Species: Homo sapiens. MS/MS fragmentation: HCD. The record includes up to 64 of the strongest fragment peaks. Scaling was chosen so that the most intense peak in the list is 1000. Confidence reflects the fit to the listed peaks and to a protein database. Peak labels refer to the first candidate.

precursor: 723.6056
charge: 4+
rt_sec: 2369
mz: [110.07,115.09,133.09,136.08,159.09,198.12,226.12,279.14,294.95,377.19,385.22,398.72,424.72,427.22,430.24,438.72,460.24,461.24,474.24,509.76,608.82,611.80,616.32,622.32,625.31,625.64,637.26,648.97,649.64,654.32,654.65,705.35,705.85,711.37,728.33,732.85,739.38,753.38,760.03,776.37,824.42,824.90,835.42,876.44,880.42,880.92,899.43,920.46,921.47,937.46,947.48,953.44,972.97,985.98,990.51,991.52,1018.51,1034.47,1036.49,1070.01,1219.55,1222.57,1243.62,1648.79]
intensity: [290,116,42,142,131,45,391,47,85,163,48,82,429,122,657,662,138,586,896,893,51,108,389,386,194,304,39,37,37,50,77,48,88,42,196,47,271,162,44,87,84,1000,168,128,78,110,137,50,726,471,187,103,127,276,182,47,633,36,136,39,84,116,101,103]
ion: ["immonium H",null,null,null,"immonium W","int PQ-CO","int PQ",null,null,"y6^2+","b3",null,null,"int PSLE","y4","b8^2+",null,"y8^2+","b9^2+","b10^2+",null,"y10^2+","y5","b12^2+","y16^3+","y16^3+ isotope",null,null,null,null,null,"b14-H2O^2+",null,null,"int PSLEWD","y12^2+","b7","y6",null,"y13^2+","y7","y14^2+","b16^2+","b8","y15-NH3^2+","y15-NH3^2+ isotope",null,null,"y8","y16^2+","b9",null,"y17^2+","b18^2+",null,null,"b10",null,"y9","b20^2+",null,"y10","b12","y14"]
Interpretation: LDRPEGAHAAPQPSLEWDPAHWPTGR - 0.99
PTMs: none; Molecular formula: C129H187N39O38; Monoisotopic mass: 2890.3899 Da; Precursor mass error: +1.2 ppm; Intensity explained: 84%; Cleavages seen: 15 of 25; Species: Homo sapiens; Observed mass: 2890.393 Da